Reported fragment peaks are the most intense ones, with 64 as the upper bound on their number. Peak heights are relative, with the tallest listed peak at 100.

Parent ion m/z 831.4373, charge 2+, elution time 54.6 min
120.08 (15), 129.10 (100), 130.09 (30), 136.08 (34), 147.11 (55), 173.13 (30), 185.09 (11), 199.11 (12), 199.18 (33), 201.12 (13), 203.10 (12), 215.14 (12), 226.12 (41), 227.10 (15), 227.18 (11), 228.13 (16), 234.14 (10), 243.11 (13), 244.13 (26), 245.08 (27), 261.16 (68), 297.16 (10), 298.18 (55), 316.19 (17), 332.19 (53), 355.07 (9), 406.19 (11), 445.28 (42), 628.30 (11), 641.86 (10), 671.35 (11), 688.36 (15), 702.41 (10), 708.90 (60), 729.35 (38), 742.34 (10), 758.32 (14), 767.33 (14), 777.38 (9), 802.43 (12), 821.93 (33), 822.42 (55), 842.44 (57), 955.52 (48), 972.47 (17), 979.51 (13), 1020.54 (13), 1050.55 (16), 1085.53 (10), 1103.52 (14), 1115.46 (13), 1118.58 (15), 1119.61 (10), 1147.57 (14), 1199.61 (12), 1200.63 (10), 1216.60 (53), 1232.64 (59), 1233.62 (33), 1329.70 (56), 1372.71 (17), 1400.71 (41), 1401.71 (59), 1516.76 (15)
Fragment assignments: 147.11 [y1 +K]; 234.14 [y2 +S]; 729.35 [y6]; 842.44 [y7 +L]; 955.52 [y8 +I]; 1118.58 [y9 +Y]; 1232.64 [y10 +N]; 203.10 [b2 +TT]; 316.19 [b3 +L]; 129.10 [y1-H2O]; 130.09 [y1-NH3]; 185.09 [b2-H2O]; 298.18 [b3-H2O]; 688.36 [b6-H2O]; 136.08 [imm. Y]
Suggested sequence: TTLLNYILTEQHSK via the M+1 peak
Confidence in the match: 60%
Alternatives: TTLLN(+0.98)YILTEQHSK, 30%
Either deamidation, or the instrument picked a heavier isotope.
Precursor neutral mass: 1660.860 Da (M+1 peak)

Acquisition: Material from Homo sapiens was analysed. Enzyme: trypsin. Spectra were acquired by HCD fragmentation.